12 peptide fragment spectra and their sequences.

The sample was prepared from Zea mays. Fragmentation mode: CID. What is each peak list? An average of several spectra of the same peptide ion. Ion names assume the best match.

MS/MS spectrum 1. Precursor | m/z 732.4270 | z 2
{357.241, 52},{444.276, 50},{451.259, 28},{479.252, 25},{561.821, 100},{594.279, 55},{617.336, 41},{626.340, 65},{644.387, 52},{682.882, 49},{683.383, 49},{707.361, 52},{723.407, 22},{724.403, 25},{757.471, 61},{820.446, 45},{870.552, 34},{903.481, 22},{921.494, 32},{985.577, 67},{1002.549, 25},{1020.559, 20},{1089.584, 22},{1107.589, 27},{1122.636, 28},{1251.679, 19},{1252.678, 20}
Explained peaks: 357.241 y3, 444.276 y4, 644.387 y6, 757.471 y7, 870.552 y8, 985.577 y9, 1122.636 y10, 561.821 y10++, 1251.679 y11, 626.340 y11++, 682.882 y12++, 479.252 b4, 594.279 b5, 707.361 b6, 820.446 b7, 921.494 b8, 1020.559 b9, 1107.589 b10, 617.336 y11-H2O++, 903.481 b8-H2O, 1002.549 b9-H2O, 1089.584 b10-H2O, 451.259 a4, 723.407 precursor-H2O++, 683.383 y12++ iso1, 1252.678 y11 iso1
Match: VLEHDILTVSPIK
Match probability: 99%

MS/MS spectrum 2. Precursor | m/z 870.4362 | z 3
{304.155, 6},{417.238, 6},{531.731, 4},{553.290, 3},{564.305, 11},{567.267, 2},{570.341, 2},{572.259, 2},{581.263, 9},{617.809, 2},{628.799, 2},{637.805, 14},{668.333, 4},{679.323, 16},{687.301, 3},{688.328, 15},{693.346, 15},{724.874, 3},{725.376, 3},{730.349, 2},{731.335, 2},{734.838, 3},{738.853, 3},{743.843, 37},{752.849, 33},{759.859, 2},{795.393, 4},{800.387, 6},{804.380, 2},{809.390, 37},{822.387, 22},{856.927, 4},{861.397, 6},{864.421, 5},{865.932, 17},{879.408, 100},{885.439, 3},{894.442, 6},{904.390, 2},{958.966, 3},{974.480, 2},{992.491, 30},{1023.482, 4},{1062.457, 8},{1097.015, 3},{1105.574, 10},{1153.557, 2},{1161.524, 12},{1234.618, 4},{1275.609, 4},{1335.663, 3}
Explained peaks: 417.238 y3, 564.305 y4, 693.346 y5, 822.387 y6, 879.408 y7, 992.491 y8, 1105.574 y9, 553.290 y9++, 1234.618 y10, 617.809 y10++, 1335.663 y11, 668.333 y11++, 724.874 y12++, 904.390 b8, 1062.457 b10, 531.731 b10++, 1161.524 b11, 581.263 b11++, 637.805 b12++, 688.328 b13++, 752.849 b14++, 809.390 b15++, 865.932 b16++, 894.442 b17++, 958.966 b18++, 1023.482 b19++, 1097.015 b20++, 1153.557 b21++, 804.380 y6-H2O, 861.397 y7-H2O, 974.480 y8-H2O, 572.259 b11-H2O++, 628.799 b12-H2O++, 679.323 b13-H2O++, 743.843 b14-H2O++, 800.387 b15-H2O++, 856.927 b16-H2O++, 885.439 b17-H2O++, 864.421 precursor-H2O+++, 725.376 y12++ iso1
Match: TTTVDRDDSAVLTELLGEEFLER
Match probability: 99%

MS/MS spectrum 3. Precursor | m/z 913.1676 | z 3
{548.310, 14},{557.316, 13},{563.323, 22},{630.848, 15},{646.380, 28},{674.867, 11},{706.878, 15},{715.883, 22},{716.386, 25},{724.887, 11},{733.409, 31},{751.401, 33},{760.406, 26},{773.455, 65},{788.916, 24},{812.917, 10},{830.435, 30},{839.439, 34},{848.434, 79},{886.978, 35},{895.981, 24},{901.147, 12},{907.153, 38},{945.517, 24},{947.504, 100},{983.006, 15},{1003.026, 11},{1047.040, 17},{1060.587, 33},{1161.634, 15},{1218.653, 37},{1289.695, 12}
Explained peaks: 646.380 y6, 733.409 y7, 848.434 y8, 947.504 y9, 1060.587 y10, 1161.634 y11, 1218.653 y12, 1289.695 y13, 812.917 y16++, 983.006 y20++, 563.323 b6, 773.455 b8, 557.316 b12++, 630.848 b13++, 724.887 b15++, 760.406 b16++, 788.916 b17++, 839.439 b18++, 895.981 b19++, 945.517 b20++, 1003.026 b21++, 716.386 y7-NH3, 548.310 b12-H2O++, 715.883 b15-H2O++, 751.401 b16-H2O++, 886.978 b19-H2O++, 907.153 precursor-H2O+++
Match: VGGHVLPIPGSVFSTAGTLVDSGTVITR
Match probability: 90%

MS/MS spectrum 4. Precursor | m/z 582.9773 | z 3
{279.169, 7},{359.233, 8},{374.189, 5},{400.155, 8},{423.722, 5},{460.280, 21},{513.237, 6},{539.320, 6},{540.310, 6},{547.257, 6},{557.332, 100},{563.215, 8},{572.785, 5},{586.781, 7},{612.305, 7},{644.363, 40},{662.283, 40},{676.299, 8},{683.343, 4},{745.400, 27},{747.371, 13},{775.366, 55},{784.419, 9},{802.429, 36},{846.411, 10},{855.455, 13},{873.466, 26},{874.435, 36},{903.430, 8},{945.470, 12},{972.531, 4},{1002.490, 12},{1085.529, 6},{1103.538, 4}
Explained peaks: 359.233 y3, 460.280 y4, 557.332 y5, 279.169 y5++, 644.363 y6, 802.429 y8, 873.466 y9, 972.531 y10, 547.257 b4, 662.283 b5, 775.366 b6, 874.435 b7, 945.470 b8, 1002.490 b9, 1103.538 b10, 539.320 y5-H2O, 540.310 y5-NH3, 784.419 y8-H2O, 855.455 y9-H2O, 1085.529 b10-H2O, 586.781 b11-H2O++, 747.371 a6, 400.155 internal-FHD, 513.237 internal-FHDI, 563.215 internal-YFHD
Match: VYFHDIVAGTSPTAIR
Match probability: 99%

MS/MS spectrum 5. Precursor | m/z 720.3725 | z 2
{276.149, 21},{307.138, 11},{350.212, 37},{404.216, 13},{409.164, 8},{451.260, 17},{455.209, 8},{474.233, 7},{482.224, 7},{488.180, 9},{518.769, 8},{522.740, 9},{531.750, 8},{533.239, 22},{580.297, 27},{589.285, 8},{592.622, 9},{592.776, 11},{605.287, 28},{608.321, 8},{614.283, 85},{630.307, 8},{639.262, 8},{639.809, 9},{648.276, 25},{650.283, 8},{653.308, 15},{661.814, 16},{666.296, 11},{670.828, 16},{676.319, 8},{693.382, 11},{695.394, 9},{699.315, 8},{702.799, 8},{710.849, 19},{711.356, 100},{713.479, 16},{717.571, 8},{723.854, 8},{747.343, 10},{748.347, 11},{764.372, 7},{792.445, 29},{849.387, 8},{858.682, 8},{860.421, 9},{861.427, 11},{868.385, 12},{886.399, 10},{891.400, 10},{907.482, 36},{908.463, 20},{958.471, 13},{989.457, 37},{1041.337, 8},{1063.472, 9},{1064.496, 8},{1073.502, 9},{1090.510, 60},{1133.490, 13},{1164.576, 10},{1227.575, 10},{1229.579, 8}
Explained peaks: 276.149 y2, 404.216 y3, 533.239 y4, 648.276 y5, 747.343 y6, 860.421 y7, 989.457 y8, 1090.510 y9, 1227.575 y10, 614.283 y10++, 670.828 y11++, 350.212 b3, 451.260 b4, 580.297 b5, 693.382 b6, 792.445 b7, 907.482 b8, 518.769 b9++, 1164.576 b10, 1073.502 y9-NH3, 605.287 y10-H2O++, 661.814 y11-H2O++, 711.356 precursor-H2O++
Match: VLHTEIVDEQEK
Match probability: 99%

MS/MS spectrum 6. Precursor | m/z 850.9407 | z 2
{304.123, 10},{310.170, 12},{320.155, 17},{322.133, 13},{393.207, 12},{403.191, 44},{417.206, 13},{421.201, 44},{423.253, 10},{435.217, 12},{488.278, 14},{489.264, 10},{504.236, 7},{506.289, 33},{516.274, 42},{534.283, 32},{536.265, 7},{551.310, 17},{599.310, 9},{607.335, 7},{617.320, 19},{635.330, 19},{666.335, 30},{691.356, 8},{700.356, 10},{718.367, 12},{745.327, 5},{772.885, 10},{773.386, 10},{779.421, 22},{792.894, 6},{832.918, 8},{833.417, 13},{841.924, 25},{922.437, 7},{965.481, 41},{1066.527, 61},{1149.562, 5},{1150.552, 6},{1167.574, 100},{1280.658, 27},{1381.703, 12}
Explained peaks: 310.170 y2, 423.253 y3, 551.310 y4, 666.335 y5, 779.421 y6, 965.481 y8, 1066.527 y9, 1167.574 y10, 1280.658 y11, 1381.703 y12, 691.356 y12++, 772.885 y13++, 320.155 b3, 421.201 b4, 534.283 b5, 635.330 b6, 922.437 b9, 1150.552 b11, 1149.562 y10-H2O, 403.191 b4-H2O, 516.274 b5-H2O, 617.320 b6-H2O, 718.367 b7-H2O, 393.207 a4, 506.289 a5, 607.335 a6, 841.924 precursor-H2O++, 304.123 internal-GYT-H2O, 322.133 internal-GYT, 435.217 internal-GYTI, 773.386 y13++ iso1
Match: VGYTITTDALDQLYK
Match probability: 99%

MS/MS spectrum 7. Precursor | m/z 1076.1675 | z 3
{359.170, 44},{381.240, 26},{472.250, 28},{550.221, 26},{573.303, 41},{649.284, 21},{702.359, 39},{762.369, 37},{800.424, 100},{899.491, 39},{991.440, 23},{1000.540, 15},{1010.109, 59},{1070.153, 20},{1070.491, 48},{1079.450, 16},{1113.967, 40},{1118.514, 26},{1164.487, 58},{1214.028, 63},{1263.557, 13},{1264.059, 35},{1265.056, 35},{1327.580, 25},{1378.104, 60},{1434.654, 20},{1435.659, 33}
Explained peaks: 550.221 y4, 649.284 y5, 762.369 y6, 991.440 y8, 1113.967 y18++, 1164.487 y19++, 1214.028 y20++, 1263.557 y21++, 1327.580 y22++, 1378.104 y23++, 1434.654 y24++, 1010.109 y25+++, 359.170 b3, 472.250 b4, 573.303 b5, 800.424 b7, 899.491 b8, 1000.540 b9, 1118.514 b19++, 1070.153 precursor-H2O+++, 1070.491 precursor-NH3+++, 1264.059 y21++ iso1
Match: VVC[+57.0215]LTQVVTADELRDDEEYNDIVEDMR
Match probability: 90%

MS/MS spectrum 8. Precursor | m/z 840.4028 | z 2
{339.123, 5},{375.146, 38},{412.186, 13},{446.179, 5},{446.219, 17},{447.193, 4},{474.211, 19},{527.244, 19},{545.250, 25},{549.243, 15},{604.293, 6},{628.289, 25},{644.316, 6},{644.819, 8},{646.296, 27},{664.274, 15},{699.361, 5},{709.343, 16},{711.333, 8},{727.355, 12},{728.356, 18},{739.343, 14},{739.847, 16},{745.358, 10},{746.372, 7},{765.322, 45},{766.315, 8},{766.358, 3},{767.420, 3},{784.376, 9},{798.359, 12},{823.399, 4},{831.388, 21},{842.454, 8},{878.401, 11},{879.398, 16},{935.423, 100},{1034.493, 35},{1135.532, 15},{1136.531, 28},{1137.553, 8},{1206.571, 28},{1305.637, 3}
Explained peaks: 412.186 y4, 549.243 y5, 664.274 y6, 765.322 y7, 878.401 y8, 935.423 y9, 1034.493 y10, 1135.532 y11, 1206.571 y12, 1305.637 y13, 739.343 y15++, 375.146 b4, 474.211 b5, 545.250 b6, 646.296 b7, 745.358 b8, 644.316 y13-H2O++, 644.819 y13-NH3++, 527.244 b6-H2O, 628.289 b7-H2O, 727.355 b8-H2O, 784.376 b9-H2O, 446.219 a5, 831.388 precursor-H2O++, 739.847 y15++ iso1, 746.372 b8 iso1, 766.315 y7 iso1
Match: TTGDVATVGITDHAQGH
Match probability: 99%

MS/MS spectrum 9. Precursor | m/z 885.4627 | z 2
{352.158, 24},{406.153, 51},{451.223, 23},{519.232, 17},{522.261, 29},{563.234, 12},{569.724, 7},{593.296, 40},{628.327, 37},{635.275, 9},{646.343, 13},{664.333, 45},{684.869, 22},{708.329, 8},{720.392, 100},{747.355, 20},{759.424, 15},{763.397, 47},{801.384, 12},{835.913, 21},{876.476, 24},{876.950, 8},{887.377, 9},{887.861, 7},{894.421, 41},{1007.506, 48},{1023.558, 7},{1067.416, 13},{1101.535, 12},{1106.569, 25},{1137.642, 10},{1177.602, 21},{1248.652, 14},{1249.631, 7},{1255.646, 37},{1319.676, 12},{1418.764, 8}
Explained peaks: 563.234 y5, 747.355 y7, 894.421 y8, 1007.506 y9, 1106.569 y10, 1177.602 y11, 1248.652 y12, 1319.676 y13, 1418.764 y14, 835.913 y16++, 352.158 b3, 451.223 b4, 522.261 b5, 593.296 b6, 664.333 b7, 763.397 b8, 876.476 b9, 1023.558 b10, 876.950 precursor-NH3++
Match: VHDVAAAVLFLASDDAR
Match probability: 99%

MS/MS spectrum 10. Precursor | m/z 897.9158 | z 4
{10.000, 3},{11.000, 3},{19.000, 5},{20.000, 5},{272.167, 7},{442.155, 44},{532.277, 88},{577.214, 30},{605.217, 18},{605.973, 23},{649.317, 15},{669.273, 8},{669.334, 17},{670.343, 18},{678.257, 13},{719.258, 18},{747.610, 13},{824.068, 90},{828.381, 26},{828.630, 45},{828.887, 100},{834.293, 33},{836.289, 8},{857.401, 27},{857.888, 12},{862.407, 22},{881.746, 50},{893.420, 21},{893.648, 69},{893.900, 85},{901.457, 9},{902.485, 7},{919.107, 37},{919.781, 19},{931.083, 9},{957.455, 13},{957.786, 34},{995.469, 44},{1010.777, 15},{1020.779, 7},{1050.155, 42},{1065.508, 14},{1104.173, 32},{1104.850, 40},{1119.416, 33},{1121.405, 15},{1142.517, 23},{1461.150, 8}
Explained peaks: 272.167 y2, 532.277 y4, 669.334 y5, 1065.508 y19++, 824.068 y22+++, 862.407 y23+++, 919.107 y25+++, 957.455 y26+++, 995.469 y27+++, 1104.173 y29+++, 828.381 y29++++, 1142.517 y30+++, 442.155 b3, 605.217 b4, 719.258 b5, 834.293 b6, 1119.416 b9, 931.083 b25+++, 577.214 a4, 893.648 precursor-NH3++++, 828.630 y29++++ iso1, 828.887 y29++++ iso2, 893.900 precursor-NH3++++ iso1, 957.786 y26+++ iso1
Match: YDYYNDLGDPDKGEEHARPILGGSQEHPYPR
Match probability: 90%

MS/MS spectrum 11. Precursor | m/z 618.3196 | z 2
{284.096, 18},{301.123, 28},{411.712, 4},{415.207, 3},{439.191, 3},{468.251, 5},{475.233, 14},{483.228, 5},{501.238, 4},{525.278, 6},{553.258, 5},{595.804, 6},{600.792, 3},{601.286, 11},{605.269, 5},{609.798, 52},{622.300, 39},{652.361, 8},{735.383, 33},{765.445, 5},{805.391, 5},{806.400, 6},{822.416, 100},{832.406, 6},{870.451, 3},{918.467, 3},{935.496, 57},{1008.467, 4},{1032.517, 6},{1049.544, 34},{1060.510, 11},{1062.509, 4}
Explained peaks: 475.233 y3, 622.300 y4, 735.383 y5, 822.416 y6, 411.712 y6++, 935.496 y7, 468.251 y7++, 1049.544 y8, 525.278 y8++, 301.123 b2, 501.238 b4, 605.269 y4-NH3, 805.391 y6-NH3, 918.467 y7-NH3, 1032.517 y8-NH3, 284.096 b2-NH3, 483.228 b4-H2O, 609.798 precursor-NH3++
Match: WNISLFHYR
Match probability: 99%

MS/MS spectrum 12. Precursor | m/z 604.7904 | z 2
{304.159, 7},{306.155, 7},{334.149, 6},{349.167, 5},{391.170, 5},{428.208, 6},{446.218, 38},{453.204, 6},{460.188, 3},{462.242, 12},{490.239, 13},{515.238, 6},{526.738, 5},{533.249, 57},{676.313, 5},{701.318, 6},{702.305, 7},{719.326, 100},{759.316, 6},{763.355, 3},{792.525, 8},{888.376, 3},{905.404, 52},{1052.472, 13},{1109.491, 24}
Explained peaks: 349.167 y3, 446.218 y4, 533.249 y5, 719.326 y6, 905.404 y7, 453.204 y7++, 1052.472 y8, 526.738 y8++, 1109.491 y9, 304.159 b3, 490.239 b4, 676.313 b5, 428.208 y4-H2O, 515.238 y5-H2O, 701.318 y6-H2O, 702.305 y6-NH3, 888.376 y7-NH3, 462.242 a4, 306.155 internal-FW-CO, 334.149 internal-FW, 391.170 internal-GFW, 460.188 internal-WWS
Match: VGFWWSPDSK
Match probability: 99%